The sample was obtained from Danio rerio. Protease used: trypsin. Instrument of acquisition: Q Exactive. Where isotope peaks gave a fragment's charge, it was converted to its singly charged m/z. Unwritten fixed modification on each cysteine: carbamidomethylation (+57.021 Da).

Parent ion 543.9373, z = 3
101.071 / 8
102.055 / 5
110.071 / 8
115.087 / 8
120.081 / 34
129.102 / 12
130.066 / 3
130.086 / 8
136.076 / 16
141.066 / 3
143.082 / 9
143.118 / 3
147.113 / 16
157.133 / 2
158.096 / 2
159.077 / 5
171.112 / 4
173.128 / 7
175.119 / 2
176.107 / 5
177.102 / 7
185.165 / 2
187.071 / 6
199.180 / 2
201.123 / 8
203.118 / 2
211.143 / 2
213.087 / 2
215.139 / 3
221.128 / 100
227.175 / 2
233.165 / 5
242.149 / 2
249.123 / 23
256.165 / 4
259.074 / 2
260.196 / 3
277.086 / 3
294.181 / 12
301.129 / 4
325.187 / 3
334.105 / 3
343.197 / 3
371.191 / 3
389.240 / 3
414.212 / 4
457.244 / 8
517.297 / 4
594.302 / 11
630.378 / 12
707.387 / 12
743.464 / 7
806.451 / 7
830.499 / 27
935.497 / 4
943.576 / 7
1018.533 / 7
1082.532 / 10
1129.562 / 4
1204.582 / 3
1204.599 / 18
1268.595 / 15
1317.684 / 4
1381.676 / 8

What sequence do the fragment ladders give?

Precursor m/z 543.9373 at 3+ works out to 1628.790 Da neutral mass.

y-ion ladder, read starting at the C-terminus, from H2O plus a proton (19.018):
y1 147.113: +128.095 = K
y2 294.181: +147.068 = F
y3 457.244: +163.063 = Y
y4 594.302: +137.058 = H
y5 707.387: +113.085 = L/I
y6 806.451: +99.064 = V
y7 935.497: +129.046 = E
y8 1082.532: +147.035 = M(+15.99)
y? 1268.595: +186.063 = a gap, perhaps W, or A + D, or E + G
y? 1381.676: +113.081 = L/I
Beyond the last y ion, up to the whole peptide (MH+): 248.12 = a gap, perhaps F + T

Together the steps give [248.12 Da]L[186.063 Da]M(ox)EVLHYFK, with each open stretch written as its mass. L = Leu or Ile.

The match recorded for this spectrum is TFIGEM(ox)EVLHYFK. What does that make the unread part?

248.12 = TF (calculated 248.116)
186.063 = GE (calculated 186.064)
Total: 1628.791 Da calculated, 1628.790 Da from the precursor.

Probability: 99%
Annotated peaks:
- Imm-E, 102.055
- Imm-H, 110.071
- Imm-F, 120.081
- y1-H2O, 129.102
- y1-NH3, 130.086
- Imm-Y, 136.076
- int(IG-CO), 143.118
- y1, 147.113
- int(GE-CO), 159.077
- int(IG), 171.112
- int(GE), 187.071
- a2, 221.128
- b2, 249.123
- int(EM(ox)-H2O), 259.074
- int(EM(ox)), 277.086
- y2, 294.181
- int(HY), 301.129
- int(GEM(ox)), 334.105
- int(LHY), 414.212
- y3, 457.244
- y4, 594.302
- y5, 707.387
- y6, 806.451
- y7, 935.497
- y8-CH4SO, 1018.533
- y8, 1082.532
- y10-CH4SO, 1204.599
- y10, 1268.595
- y11-CH4SO, 1317.684
- y11, 1381.676